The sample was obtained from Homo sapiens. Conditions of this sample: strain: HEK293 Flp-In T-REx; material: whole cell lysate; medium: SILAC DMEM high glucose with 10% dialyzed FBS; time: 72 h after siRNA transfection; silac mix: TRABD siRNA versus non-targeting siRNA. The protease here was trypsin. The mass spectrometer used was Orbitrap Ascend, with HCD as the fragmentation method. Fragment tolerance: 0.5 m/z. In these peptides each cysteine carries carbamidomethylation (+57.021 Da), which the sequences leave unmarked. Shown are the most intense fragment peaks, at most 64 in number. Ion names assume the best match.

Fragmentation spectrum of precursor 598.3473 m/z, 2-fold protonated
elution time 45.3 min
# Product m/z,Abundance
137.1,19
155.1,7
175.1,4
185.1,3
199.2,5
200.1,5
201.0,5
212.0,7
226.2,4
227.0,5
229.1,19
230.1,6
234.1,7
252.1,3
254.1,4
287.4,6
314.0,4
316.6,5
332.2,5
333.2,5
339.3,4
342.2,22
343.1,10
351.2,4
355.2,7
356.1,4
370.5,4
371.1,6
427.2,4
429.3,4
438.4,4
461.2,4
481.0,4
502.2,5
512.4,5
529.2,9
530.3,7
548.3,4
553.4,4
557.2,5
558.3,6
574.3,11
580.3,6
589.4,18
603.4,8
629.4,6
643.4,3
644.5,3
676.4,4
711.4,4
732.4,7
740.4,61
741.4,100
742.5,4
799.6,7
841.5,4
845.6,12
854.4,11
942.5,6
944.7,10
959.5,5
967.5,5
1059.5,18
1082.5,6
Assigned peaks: [(155.1, "y1+"), (254.1, "y2+"), (355.2, "y3+"), (502.2, "y4+"), (603.4, "y5+"), (732.4, "y6+"), (845.6, "y7+"), (944.7, "y8+"), (1059.5, "y9+"), (252.1, "b2+"), (351.2, "b3+"), (841.5, "b7+"), (942.5, "b8+"), (137.1, "y1-H2O+"), (234.1, "b2-H2O+"), (676.4, "b6-H2O+"), (589.4, "parent-H2O++")]
Putative peptide: K(+8)DVLETFTVK(+8)
Estimated probability: 99%
Theoretical neutral mass: 1194.6831 Da | Mass error: -2.5 ppm | Bonds covered: 9 of 9 | Protein: CD9 antigen (CD9, P21926)